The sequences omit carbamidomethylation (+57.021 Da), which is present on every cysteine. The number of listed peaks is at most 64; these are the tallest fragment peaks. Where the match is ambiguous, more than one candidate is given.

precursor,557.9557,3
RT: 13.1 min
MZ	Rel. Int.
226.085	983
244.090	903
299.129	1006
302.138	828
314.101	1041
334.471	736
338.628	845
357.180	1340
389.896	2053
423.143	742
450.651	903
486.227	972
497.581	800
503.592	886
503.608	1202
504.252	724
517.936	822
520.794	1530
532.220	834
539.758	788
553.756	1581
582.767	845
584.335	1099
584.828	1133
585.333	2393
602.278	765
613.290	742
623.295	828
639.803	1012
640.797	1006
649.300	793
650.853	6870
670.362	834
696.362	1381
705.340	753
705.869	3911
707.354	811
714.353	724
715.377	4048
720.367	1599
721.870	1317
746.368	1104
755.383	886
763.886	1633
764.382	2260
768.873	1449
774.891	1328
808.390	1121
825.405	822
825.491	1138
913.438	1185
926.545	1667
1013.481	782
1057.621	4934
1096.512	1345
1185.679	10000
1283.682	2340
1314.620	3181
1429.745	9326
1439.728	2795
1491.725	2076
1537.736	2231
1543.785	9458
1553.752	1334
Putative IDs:
1) GANEDQNTGIEIVRR (confidence 0.90)
Modified residues: none; Elemental formula: C67H114N24O26; Error: +7.0 ppm; Intensity explained: 49%; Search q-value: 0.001; Neutral mass: 1670.845 Da
Peak identities: 1057.62 y9; 1185.68 y10; 650.85 y11(2+); 1429.75 y12; 715.38 y12(2+); 1543.79 y13; 825.49 y7-17; 926.55 y8-17; 520.79 y9-17(2+); 584.34 y10-18(2+); 584.83 y10-17(2+); 1283.68 y11-17; 763.89 y13-17(2+); 226.09 b3-17; 764.38 y13-17(2+) 13C

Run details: Protein cleavage by trypsin. Spectra were acquired on timsTOF Pro.